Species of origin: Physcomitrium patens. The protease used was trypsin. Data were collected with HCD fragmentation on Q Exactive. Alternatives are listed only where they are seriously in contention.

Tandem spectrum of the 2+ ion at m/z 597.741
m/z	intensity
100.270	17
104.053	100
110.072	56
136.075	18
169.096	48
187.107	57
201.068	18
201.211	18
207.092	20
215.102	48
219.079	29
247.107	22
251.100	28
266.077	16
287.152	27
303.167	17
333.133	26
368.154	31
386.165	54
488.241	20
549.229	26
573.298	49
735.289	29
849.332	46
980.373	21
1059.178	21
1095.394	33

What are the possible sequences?
VDMNDAYHTE
Conf.: 99%
Alternative assignments: -

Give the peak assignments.
immonium M (104.053); immonium H (110.072); immonium Y (136.075); a2 (187.107); b2 (215.102); y6 2+ (368.154); y3 (386.165); y4 (549.229); y6 (735.289); y7 (849.332); y8 (980.373); y9 (1095.394)